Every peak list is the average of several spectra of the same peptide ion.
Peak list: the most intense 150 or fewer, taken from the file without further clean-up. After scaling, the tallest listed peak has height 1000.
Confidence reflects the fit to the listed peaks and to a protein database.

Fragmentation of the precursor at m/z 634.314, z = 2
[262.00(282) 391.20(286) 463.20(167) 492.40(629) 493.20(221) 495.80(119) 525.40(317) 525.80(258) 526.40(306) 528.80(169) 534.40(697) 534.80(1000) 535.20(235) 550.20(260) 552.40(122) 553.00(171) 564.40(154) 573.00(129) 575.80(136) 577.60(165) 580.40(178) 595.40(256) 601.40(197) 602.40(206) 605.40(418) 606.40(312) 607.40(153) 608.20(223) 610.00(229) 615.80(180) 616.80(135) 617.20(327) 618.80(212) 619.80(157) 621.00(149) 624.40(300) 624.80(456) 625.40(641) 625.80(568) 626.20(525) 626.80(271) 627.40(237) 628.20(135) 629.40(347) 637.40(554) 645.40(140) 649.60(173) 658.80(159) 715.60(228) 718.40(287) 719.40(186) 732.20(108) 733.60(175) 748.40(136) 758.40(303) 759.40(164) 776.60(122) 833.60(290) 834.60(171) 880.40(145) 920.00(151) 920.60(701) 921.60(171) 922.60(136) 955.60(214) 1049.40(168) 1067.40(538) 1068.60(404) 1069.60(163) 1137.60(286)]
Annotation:
- y2 +SR, 262.00
- y3 +E, 391.20
- y4 +T, 492.40
- y5 +L, 605.40
- y6 +I, 718.40
- y7 +D, 833.60
- y8 +S, 920.60
- y9 +M(+15.99), 1067.40
- y9^2+, 534.40
- b5, 550.20
- b7 +IL, 776.60
- b6-18, 645.40
- b7-18, 758.40
- precursor-18^2+, 625.40
- y4 13C, 493.20
- b7-18 13C, 759.40
- y7 13C, 834.60
- y8 13C, 921.60
- y9 13C, 1068.60
Peptide matches:
1. TVM(+15.99)SDILTESR: 99%
PTMs: oxidation on M3
Theoretical neutral mass: 1266.6126 Da
Intensity explained: 36%
Bonds covered: 8 of 10
Protein: Tumor necrosis factor, alpha-induced protein 8-like protein 2 B (tnfaip8l2b, Q7T364)
Species: Danio rerio
Residues the ladder does not order: T1-V2, S10-R11

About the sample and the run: The sample derives from Danio rerio. The fragmentation method was CID. The fragment scans are low resolution (about ±0.5 m/z).